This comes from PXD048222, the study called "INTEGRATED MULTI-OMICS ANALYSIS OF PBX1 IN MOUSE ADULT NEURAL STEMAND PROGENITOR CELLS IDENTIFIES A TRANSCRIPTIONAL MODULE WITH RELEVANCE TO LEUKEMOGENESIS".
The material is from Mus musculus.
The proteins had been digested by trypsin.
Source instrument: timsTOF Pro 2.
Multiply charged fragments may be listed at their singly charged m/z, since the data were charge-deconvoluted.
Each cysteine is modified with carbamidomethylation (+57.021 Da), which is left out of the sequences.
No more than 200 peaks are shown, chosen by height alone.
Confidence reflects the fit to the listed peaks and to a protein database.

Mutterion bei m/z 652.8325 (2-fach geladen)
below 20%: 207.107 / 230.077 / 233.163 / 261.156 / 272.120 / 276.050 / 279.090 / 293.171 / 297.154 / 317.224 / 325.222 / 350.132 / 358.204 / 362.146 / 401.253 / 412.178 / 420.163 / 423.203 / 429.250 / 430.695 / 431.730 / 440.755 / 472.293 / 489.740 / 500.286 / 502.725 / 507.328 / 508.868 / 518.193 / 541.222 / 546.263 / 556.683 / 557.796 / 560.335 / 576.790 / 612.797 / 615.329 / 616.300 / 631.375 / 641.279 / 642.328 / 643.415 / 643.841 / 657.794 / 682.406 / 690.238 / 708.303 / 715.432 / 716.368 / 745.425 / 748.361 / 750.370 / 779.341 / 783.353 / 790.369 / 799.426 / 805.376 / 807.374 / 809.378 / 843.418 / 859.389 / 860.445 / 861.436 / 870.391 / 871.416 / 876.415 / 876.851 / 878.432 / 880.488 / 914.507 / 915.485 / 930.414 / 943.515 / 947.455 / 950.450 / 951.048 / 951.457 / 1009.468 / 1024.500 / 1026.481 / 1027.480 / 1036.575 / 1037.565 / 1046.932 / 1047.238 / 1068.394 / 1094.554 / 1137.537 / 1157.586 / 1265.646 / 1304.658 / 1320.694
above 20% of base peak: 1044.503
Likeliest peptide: FLPAAGDENSKR - fairly high, 90%
Elemental formula: C56H89N17O19; Theoretical neutral mass: 1303.6521 Da; Explained intensity: 83%; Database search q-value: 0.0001; Taxon: Mus musculus; Measured neutral mass: 1303.650 Da; Residues the ladder does not order: D7-R12
Assignments:
* 233.163 = a2
* 261.156 = b2
* 297.154 = int(PAAG)
* 401.253 = a4
* 429.250 = b4
* 472.293 = a5
* 500.286 = b5
* 541.222 = int(PAAGDE)
* 616.300 = y5-NH3
* 748.361 = y6
* 805.376 = y7
* 859.389 = y8-NH3
* 876.415 = y8
* 947.455 = y9
* 1044.503 = y10
* 1157.586 = y11
* 1304.658 = prec